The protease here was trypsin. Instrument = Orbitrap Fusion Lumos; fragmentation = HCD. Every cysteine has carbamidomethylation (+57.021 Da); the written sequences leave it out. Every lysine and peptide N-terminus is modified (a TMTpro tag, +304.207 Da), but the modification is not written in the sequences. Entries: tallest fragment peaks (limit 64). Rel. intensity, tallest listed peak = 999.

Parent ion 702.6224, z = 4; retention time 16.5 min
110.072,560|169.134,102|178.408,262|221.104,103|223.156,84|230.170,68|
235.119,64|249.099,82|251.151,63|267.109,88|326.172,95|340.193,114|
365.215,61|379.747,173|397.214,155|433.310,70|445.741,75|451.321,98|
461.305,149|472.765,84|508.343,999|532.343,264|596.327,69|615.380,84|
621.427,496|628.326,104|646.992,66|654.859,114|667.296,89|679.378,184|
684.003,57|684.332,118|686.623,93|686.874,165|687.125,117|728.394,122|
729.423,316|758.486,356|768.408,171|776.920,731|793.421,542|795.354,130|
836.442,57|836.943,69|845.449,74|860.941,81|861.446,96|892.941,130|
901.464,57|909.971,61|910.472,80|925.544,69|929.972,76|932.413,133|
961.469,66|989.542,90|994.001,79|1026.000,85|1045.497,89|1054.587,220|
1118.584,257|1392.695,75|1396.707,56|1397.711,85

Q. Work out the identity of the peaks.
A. 110.072 -> Imm-H, 223.156 -> internal HI-CO, 235.119 -> internal HP, 249.099 -> internal EH-H2O, 251.151 -> internal HI, 267.109 -> internal EH, 326.172 -> internal PVE, 379.747 -> y4++, 433.310 -> a2, 451.321 -> y1, 461.305 -> b2, 508.343 -> y2, 532.343 -> b3, 615.380 -> b4-CH4SO, 621.427 -> y3, 628.326 -> b9++, 654.859 -> y10++, 679.378 -> b4, 684.003 -> b17+++, 684.332 -> b17+++ isotope, 686.623 -> p-CH4SO++++, 686.874 -> p-CH4SO++++ isotope, 687.125 -> p-CH4SO++++ 2nd isotope, 728.394 -> y11++, 729.423 -> b5-CH4SO, 758.486 -> y4, 768.408 -> y12-NH3++, 776.920 -> y12++, 793.421 -> b5, 836.943 -> y13-NH3++, 845.449 -> y13++, 892.941 -> b15++, 901.464 -> y14-NH3++, 909.971 -> y14++, 910.472 -> y14++ isotope, 925.544 -> b7-CH4SO, 961.469 -> b16++, 989.542 -> b7, 1054.587 -> b8-CH4SO, 1118.584 -> b8

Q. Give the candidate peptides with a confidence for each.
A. GVAM[Oxidation]NPVEHPFGGGNHQHIGK
Est. probability: 99%